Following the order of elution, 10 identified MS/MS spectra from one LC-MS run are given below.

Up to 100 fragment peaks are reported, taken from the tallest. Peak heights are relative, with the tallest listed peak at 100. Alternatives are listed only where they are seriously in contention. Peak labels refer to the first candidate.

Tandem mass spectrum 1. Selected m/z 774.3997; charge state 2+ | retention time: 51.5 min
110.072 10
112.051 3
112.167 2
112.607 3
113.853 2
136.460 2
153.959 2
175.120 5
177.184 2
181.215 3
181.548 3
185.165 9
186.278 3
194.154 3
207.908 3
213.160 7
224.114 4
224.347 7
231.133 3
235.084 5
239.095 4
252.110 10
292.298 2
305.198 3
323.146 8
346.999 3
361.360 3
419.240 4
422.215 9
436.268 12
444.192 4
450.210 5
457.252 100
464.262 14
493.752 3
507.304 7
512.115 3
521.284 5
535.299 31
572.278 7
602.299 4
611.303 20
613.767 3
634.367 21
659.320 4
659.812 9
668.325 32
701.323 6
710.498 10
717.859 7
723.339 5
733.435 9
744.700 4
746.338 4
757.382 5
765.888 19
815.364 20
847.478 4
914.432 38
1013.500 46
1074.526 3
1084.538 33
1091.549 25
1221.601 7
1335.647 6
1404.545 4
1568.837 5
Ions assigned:
  110.072 immonium H
  175.120 y1
  185.165 a2
  213.160 b2
  224.114 int(NH-CO)
  252.110 int(NH)
  323.146 int(NHA)
  422.215 int(VNHA)
  436.268 a4
  457.252 y4
  464.262 b4
  507.304 a5
  535.299 b5
  572.278 y5
  602.299 y11-H2O^2+
  611.303 y11^2+
  634.367 b6
  659.320 y12-H2O^2+
  659.812 y12-NH3^2+
  668.325 y12^2+
  701.323 y6
  717.859 y13^2+
  733.435 b7
  765.888 parent-NH3^2+
  815.364 y7
  847.478 b8
  914.432 y8
  1013.500 y9
  1074.526 b10-NH3
  1084.538 y10
  1091.549 b10
  1221.601 y11
  1335.647 y12
Best hit: IVNHAVVNEDPNAR
Assignment confidence: 99%
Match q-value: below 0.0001
Neutral mass: 1546.785 Da

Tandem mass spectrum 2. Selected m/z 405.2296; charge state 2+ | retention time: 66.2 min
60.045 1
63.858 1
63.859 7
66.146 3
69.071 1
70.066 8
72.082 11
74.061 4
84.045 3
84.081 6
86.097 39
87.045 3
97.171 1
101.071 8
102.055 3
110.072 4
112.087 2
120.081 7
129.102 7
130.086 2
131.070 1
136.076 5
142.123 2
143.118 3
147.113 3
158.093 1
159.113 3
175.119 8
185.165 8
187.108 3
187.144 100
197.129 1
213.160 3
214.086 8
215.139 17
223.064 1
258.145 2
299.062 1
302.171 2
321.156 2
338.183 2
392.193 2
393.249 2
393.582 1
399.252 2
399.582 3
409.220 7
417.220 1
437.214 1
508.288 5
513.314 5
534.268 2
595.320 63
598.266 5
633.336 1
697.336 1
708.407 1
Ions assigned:
  60.045 immonium S
  72.082 immonium V
  74.061 a1
  86.097 immonium L/I
  112.087 immonium R-NH3
  136.076 immonium Y
  158.093 y1-NH3
  159.113 int(SV-CO)
  175.119 y1
  187.108 int(SV)
  187.144 a2
  197.129 b2-H2O
  215.139 b2
  258.145 int(SVA)
  302.171 b3
  321.156 y2-NH3
  338.183 y2
  392.193 y3-NH3
  409.220 y3
  508.288 y4
  595.320 y5
  708.407 y6
Best hit: TISVAYR
Assignment confidence: 99%
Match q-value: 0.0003
Neutral mass: 808.445 Da

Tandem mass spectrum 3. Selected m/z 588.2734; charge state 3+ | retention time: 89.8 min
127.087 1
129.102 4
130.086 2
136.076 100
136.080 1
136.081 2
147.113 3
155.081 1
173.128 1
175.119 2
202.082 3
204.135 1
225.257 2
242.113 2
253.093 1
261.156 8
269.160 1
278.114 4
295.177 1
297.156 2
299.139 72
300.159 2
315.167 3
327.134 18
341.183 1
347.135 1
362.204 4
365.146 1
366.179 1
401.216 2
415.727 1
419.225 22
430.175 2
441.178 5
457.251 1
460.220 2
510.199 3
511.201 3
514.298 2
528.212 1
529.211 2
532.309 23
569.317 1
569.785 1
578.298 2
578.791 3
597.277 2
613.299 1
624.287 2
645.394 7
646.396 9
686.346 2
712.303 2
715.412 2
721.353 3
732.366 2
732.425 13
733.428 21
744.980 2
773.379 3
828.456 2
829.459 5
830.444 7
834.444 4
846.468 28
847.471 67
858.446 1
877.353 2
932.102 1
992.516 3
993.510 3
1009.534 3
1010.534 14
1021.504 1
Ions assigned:
  129.102 y1-H2O
  130.086 y1-NH3
  136.076 immonium Y
  147.113 y1
  253.093 b2
  300.159 y5^2+
  347.135 int(NYS-H2O)
  365.146 int(NYS)
  366.179 b3
  430.175 b7-H2O^2+
  686.346 y6
  712.303 b6-H2O
  773.379 y7
  877.353 b7
Best hit: DHINYSM[+15.9949]LSSIDHSK
Assignment confidence: 99%
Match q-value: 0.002
Neutral mass: 1761.798 Da
Further peaks fit a co-eluting peptide: YYNSIIGTGGK (2+), giving y2 204.135, y3 261.156, b2 327.134, y4 362.204, y5 419.225, b3 441.178, b4 528.212, y6 532.309, y7 645.394, y8 732.425, y9 846.468, y10 1009.534

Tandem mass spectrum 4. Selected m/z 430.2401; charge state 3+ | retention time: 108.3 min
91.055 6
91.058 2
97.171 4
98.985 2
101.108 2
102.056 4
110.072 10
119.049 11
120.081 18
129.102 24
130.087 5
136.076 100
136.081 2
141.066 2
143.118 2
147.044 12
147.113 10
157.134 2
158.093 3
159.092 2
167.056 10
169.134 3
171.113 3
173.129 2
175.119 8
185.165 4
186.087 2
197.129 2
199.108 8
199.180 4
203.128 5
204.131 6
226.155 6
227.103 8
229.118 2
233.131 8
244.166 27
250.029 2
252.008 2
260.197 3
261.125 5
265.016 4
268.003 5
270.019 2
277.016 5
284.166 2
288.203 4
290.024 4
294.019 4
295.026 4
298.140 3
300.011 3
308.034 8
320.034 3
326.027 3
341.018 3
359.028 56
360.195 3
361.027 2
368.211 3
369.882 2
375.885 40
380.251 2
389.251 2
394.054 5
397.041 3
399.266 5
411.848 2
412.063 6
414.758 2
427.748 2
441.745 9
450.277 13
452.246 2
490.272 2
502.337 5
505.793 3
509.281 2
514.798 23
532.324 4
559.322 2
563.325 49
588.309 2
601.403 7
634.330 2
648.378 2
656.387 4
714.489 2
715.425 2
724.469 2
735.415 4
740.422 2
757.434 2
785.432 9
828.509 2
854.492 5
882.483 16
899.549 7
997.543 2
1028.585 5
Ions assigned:
  101.108 immonium K
  102.056 immonium E
  120.081 immonium F
  129.102 y1-H2O
  130.087 y1-NH3
  136.076 immonium Y
  147.113 y1
  226.155 y2-H2O
  233.131 a2
  244.166 y2
  261.125 b2
  298.140 int(PEA)
  375.885 y10^3+
  414.758 y7^2+
  450.277 y8^2+
  505.793 y9-H2O^2+
  514.798 y9^2+
  559.322 y5
  563.325 y10^2+
  715.425 y6
  828.509 y7
  899.549 y8
  1028.585 y9
Best hit: YPEALRPAFPK
Assignment confidence: 99%
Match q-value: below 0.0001
Neutral mass: 1287.698 Da

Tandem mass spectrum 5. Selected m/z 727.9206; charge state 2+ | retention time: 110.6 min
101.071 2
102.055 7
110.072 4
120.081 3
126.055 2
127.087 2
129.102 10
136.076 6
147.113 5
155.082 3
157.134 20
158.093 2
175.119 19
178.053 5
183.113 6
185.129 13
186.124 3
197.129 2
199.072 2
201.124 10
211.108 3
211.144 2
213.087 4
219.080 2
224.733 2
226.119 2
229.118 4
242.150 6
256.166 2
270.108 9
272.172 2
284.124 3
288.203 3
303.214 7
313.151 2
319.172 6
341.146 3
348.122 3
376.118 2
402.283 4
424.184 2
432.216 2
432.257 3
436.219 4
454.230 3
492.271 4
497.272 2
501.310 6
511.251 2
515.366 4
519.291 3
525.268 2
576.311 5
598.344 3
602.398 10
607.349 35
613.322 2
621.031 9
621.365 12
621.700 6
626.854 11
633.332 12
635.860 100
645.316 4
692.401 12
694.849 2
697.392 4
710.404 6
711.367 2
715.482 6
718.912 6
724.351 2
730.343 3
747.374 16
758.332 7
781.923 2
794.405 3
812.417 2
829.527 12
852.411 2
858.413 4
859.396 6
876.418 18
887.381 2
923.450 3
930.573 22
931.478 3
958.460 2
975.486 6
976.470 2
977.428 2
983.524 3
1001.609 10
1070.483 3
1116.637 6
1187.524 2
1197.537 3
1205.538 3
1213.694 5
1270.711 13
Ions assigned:
  127.087 int(GP-CO)
  155.082 int(GP)
  157.134 a2
  158.093 y1-NH3
  175.119 y1
  183.113 int(LS-H2O)
  185.129 b2
  201.124 int(LS)
  213.087 int(PD)
  242.150 b3
  270.108 int(GPD)
  284.124 int(PDA)
  303.214 y2
  341.146 int(GPDA)
  402.283 y3
  436.219 b5-H2O
  454.230 b5
  497.272 a6
  501.310 y9^2+
  515.366 y4
  525.268 b6
  598.344 y11-H2O^2+
  602.398 y5
  607.349 y11^2+
  626.854 y12-H2O^2+
  635.860 y12^2+
  692.401 y13^2+
  715.482 y6
  718.912 parent-H2O^2+
  829.527 y7
  923.450 b10-NH3
  930.573 y8
  1001.609 y9
  1116.637 y10
  1213.694 y11
  1270.711 y12
Best hit: ALGPDATNLSLVKR
Assignment confidence: 99%
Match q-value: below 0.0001
Neutral mass: 1453.827 Da

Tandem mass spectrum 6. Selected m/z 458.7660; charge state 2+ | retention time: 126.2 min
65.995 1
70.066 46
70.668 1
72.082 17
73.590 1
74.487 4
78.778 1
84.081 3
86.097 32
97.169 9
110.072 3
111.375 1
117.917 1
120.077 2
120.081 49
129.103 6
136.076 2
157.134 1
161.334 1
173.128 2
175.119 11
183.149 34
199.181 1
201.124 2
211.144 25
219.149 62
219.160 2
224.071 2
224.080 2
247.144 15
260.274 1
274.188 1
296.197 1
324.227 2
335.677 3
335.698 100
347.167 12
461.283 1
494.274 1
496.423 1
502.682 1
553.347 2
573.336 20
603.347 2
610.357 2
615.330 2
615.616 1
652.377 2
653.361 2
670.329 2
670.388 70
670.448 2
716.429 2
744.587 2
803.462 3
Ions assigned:
  70.066 immonium P
  72.082 immonium V
  86.097 immonium L/I
  120.081 immonium F
  175.119 y1
  183.149 int(PL-CO)
  211.144 int(PL)
  219.149 a2
  247.144 b2
  324.227 int(PLL)
  335.698 y6^2+
  347.167 y3
  573.336 y5
  652.377 y6-H2O
  653.361 y6-NH3
  670.388 y6
Best hit: FVPLLGDR
Assignment confidence: 85%
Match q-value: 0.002
Neutral mass: 915.517 Da

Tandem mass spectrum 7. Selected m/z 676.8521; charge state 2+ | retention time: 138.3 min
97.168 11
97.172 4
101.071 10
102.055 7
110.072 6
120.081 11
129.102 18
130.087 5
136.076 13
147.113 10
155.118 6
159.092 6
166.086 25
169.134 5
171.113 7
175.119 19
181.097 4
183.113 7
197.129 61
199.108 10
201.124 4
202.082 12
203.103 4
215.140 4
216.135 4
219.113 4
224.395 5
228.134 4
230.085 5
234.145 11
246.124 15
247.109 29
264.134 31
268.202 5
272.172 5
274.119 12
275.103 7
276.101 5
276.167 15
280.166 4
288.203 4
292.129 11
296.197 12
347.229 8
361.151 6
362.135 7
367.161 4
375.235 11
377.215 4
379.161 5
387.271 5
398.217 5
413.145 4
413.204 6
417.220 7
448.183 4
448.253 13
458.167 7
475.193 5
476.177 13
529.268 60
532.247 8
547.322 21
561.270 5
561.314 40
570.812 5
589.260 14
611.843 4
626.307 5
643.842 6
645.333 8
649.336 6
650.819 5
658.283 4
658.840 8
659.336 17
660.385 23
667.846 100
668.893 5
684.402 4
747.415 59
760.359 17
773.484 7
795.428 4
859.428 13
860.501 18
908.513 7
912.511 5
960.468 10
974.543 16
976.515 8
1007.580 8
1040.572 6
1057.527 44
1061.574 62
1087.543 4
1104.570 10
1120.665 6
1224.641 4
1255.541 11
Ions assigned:
  101.071 a1
  136.076 immonium Y
  159.092 immonium W
  175.119 y1
  183.113 int(LS-H2O)
  201.124 int(LS)
  202.082 int(SN)
  228.134 int(NL)
  264.134 a2
  274.119 b2-H2O
  275.103 b2-NH3
  276.167 y2
  292.129 b2
  361.151 b3-H2O
  362.135 b3-NH3
  375.235 y3
  379.161 b3
  475.193 b4-H2O
  476.177 b4-NH3
  561.314 y4
  589.260 b5-NH3
  660.385 y5
  667.846 parent-H2O^2+
  747.415 y6
  860.501 y7
  974.543 y8
  1061.574 y9
  1224.641 y10
Best hit: QYSNLSVWVTR
Assignment confidence: 99%
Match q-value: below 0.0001
Neutral mass: 1351.690 Da
Further peaks fit a co-eluting peptide: NWRPQILVLSK (2+), giving y1 147.113, y2 234.145, y3 347.229, b6 795.428, b7 908.513, b8 1007.580, b9 1120.665

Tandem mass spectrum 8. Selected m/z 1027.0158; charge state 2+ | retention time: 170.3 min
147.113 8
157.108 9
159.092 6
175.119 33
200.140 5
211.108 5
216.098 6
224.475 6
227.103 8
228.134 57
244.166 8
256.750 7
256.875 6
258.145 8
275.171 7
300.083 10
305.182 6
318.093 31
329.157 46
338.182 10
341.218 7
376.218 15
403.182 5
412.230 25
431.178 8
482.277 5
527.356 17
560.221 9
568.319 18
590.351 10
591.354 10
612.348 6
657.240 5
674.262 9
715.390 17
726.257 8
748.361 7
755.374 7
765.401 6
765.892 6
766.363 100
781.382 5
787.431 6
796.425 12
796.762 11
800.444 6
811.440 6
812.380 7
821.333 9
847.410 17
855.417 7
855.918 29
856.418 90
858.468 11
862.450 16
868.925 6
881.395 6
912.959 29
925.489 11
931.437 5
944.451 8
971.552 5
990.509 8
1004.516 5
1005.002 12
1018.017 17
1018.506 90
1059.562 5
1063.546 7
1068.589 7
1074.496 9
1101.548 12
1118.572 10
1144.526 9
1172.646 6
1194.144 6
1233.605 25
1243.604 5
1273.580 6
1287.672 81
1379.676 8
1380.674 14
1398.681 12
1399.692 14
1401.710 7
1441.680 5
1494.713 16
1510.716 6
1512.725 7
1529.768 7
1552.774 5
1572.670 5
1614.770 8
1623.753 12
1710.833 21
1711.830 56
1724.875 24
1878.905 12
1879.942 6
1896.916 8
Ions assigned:
  157.108 y1-H2O
  159.092 immonium W
  175.119 y1
  329.157 b3
  338.182 y2
  612.348 b6
  748.361 y12-NH3^2+
  766.363 y5
  811.440 b8
  881.395 y6
  931.437 b16-NH3^2+
  1018.017 parent-H2O^2+
  1018.506 parent-NH3^2+
  1059.562 b10
  1172.646 b11
  1287.672 b12
  1401.710 b13
  1441.680 y11
  1494.713 y12-H2O
  1512.725 y12
  1529.768 b14
  1724.875 y14
  1878.905 b16
  1896.916 y16
Best hit: RGDLVAAQFTLDNQWYR
Assignment confidence: 99%
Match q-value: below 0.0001
Neutral mass: 2052.017 Da
Further peaks fit a co-eluting peptide: INIPSQSDESEFITIAGTK (2+), giving y1 147.113, b2 228.134, y3 305.182, b3 341.218, y4 376.218, y6 590.351, b8 855.417

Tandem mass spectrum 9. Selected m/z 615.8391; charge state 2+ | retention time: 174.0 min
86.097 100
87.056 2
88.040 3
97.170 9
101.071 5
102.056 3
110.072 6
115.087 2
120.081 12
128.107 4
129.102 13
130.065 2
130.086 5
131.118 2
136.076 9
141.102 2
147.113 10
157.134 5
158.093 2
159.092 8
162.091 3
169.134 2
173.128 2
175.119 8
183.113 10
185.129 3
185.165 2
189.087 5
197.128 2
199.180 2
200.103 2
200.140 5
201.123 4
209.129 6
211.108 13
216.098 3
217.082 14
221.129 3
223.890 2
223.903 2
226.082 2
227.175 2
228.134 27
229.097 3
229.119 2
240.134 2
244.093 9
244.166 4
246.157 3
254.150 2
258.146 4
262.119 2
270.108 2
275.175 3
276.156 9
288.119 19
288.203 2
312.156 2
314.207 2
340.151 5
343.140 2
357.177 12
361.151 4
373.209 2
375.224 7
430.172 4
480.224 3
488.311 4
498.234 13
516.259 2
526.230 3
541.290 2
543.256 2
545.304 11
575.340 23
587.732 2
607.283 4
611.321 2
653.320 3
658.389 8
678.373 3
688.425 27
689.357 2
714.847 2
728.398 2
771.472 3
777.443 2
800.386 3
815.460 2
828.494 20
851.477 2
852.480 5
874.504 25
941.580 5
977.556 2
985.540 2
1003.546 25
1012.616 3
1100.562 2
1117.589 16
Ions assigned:
  86.097 immonium L/I
  87.056 immonium N
  102.056 immonium E
  129.102 y1-H2O
  130.086 y1-NH3
  147.113 y1
  159.092 immonium W
  173.128 int(LS-CO)
  183.113 int(LS-H2O)
  200.140 a2
  201.123 int(LS)
  211.108 b2-NH3
  216.098 int(NE-CO)
  226.082 int(NE-H2O)
  228.134 b2
  229.119 int(VE)
  244.093 int(NE)
  258.146 y2-H2O
  276.156 y2
  314.207 int(LSL)
  340.151 b3-NH3
  357.177 b3
  375.224 y3
  430.172 int(NEW)
  488.311 y4
  526.230 b4-NH3
  543.256 b4
  575.340 y5
  688.425 y6
  874.504 y7
  985.540 y8-H2O
  1003.546 y8
  1100.562 y9-NH3
  1117.589 y9
Best hit: INEWLSLVEK
Assignment confidence: 99%
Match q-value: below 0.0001
Neutral mass: 1229.664 Da

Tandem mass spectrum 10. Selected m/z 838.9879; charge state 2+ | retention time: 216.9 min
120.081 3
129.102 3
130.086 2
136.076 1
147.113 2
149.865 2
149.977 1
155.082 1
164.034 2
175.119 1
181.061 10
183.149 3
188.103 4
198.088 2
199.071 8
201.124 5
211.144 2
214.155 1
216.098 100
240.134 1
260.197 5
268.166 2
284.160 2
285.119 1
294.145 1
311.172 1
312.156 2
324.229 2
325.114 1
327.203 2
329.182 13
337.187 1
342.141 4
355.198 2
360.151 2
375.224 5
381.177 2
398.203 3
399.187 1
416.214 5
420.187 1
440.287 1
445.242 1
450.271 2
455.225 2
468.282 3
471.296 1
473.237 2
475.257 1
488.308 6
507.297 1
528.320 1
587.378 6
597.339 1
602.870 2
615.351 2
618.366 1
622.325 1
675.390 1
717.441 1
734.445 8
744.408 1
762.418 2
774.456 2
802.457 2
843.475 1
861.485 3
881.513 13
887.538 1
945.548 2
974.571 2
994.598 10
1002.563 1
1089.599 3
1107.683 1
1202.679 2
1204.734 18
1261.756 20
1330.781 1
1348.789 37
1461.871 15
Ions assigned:
  120.081 immonium F
  129.102 y1-H2O
  130.086 y1-NH3
  147.113 y1
  155.082 int(GP)
  183.149 int(PI-CO)
  188.103 a2
  198.088 b2-H2O
  199.071 b2-NH3
  201.124 int(IS)
  211.144 int(PI)
  216.098 b2
  260.197 y2
  268.166 int(GPI)
  311.172 b3-H2O
  312.156 b3-NH3
  324.229 int(PIL)
  329.182 b3
  355.198 int(ISGP)
  375.224 y3
  398.203 b4-H2O
  399.187 b4-NH3
  416.214 b4
  445.242 a5
  455.225 b5-H2O
  471.296 int(PILF)
  473.237 b5
  475.257 int(FVLD)
  488.308 y4
  507.297 int(LFFV)
  587.378 y5
  602.870 y10^2+
  618.366 int(PILFF)
  734.445 y6
  881.513 y7
  994.598 y8
  1107.683 y9
  1204.734 y10
  1261.756 y11
  1330.781 y12-H2O
  1348.789 y12
  1461.871 y13
Best hit: SQISGPILFFVLDLK
Assignment confidence: 99%
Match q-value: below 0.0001
Neutral mass: 1675.961 Da

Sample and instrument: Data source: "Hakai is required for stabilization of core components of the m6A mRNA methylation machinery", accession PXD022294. This sample is of Drosophila melanogaster origin. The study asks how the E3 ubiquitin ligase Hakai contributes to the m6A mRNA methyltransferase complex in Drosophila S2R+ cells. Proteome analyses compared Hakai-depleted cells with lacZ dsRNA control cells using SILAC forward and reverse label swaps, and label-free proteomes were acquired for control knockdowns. Recorded for this sample: strain: S2R+; material: cells; genotype: control knockdown (lacZ dsRNA). The peptides result from digestion with trypsin. Spectra from Q Exactive Plus, fragmentation method HCD.